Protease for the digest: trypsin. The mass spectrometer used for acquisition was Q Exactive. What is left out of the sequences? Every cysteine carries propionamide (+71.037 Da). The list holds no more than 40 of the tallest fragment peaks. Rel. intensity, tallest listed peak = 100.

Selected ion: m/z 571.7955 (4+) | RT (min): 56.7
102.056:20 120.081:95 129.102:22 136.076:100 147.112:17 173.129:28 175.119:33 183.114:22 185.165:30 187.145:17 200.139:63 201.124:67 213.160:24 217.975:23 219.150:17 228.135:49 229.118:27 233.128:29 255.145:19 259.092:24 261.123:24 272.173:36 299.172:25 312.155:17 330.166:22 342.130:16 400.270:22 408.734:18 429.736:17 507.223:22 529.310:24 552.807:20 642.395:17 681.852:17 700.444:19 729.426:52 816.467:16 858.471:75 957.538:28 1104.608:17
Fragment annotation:
175.119: y1
272.173: y2
400.270: y3
529.310: y4
642.395: y5
729.426: y6
858.471: y7
429.736: y7^2+
957.538: y8
1104.608: y9
552.807: y9^2+
681.852: y11^2+
228.135: b2
299.172: b3
255.145: y2-NH3
200.139: a2
173.129: TV-CO internal
183.114: TV-H2O internal
201.124: TV internal
229.118: VE internal
233.128: PY-CO internal
259.092: EE internal
261.123: PY internal
312.155: TVE-H2O internal
330.166: TVE internal
102.056: imm E
120.081: imm F
136.076: imm Y
Leading candidate: NLAPYYTVEEFVESLEKPR - 99%
Elemental formula: C105H158N24O33
Calculated monoisotopic mass: 2283.1423 Da
Precursor mass error: +4.6 ppm
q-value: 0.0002
Precursor neutral mass: 2283.153 Da
Order not fixed by the main ion series: N1-L2, P4-V8